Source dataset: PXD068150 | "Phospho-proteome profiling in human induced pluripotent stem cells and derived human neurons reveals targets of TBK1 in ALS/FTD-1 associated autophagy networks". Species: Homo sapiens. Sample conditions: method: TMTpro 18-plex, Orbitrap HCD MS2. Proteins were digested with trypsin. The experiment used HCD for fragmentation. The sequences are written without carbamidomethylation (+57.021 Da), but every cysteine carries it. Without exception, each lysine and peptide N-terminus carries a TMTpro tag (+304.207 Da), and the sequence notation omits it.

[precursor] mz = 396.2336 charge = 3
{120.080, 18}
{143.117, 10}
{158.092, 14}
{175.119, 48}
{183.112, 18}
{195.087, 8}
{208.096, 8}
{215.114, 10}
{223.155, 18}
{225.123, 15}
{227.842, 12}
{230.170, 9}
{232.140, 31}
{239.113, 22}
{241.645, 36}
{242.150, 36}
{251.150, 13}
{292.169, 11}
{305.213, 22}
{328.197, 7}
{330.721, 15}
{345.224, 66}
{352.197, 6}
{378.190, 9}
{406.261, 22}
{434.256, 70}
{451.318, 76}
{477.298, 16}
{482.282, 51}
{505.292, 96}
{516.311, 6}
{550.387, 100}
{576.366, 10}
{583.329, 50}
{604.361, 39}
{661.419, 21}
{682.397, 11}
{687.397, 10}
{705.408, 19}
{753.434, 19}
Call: EAVTHIGR (0.99)
Modifications: only the fixed ones
Calculated mass: 1185.6791 Da
Mass error: -0.1 ppm
Backbone bonds with an ion: 7 of 7
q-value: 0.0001
Protein's organism: Homo sapiens
Fragment assignments:
- b2, 505.292
- b1, 434.256
- y3, 345.224
- y4, 482.282
- y5, 583.329
- y1, 175.119
- b3, 604.361
- y4(2+), 241.645
- y2, 232.140
- cleaved tag, 305.213
- int(TH), 239.113
- a1, 406.261
- y7, 753.434
- b4, 705.408
- int(HI-CO), 223.155
- a2, 477.298
- y1-NH3, 158.092
- int(HI), 251.150
- y5(2+), 292.169
- y6, 682.397
- y2-NH3, 215.114
- a3, 576.366
- b4-H2O, 687.397
- y3-NH3, 328.197
- int(THI), 352.197